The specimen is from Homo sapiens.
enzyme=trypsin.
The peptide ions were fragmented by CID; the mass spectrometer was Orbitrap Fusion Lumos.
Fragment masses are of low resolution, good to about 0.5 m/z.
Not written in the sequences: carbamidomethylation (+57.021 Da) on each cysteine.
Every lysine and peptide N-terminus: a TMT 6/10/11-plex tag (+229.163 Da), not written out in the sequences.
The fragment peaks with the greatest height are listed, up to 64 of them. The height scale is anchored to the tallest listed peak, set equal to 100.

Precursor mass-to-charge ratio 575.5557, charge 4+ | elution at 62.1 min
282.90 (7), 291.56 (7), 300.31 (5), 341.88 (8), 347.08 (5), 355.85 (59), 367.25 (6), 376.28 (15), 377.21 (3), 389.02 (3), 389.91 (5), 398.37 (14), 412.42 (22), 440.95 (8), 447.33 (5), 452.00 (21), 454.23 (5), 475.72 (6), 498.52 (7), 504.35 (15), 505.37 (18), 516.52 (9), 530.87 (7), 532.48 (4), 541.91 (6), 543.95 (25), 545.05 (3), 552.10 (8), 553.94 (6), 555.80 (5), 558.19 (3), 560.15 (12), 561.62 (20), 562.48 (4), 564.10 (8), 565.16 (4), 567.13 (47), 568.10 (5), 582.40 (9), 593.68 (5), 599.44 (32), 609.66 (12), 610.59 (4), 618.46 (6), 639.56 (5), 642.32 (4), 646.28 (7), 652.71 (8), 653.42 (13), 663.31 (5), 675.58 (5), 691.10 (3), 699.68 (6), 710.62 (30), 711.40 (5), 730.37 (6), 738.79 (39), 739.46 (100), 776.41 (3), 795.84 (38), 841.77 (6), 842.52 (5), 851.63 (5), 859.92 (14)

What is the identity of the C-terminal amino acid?
Lysine, symbol K.

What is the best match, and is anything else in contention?
#1 HSQQIGDSWEWRPSK - 0.99

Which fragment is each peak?
- 355.85: b4^2+
- 367.25: b1
- 376.28: y1
- 377.21: y1 M+1
- 412.42: b5^2+
- 452.00: y5^2+
- 454.23: b2
- 516.52: y6^2+
- 560.15: y3
- 582.40: b3
- 609.66: y7^2+
- 710.62: y9^2+
- 738.79: y10^2+
- 795.84: y11^2+
- 859.92: y12^2+

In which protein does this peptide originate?
Ubiquitin-like-conjugating enzyme ATG10 (ATG10, Q9H0Y0), residues 22 to 36.

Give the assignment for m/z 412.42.
At m/z 412.42: b5^2+, corresponding to the first 5 residues (HSQQI), charge 2+.

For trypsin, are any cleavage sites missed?
There are none.

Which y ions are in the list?
y1, y3, y5, y6, y7, y9, y10, y11 and y12.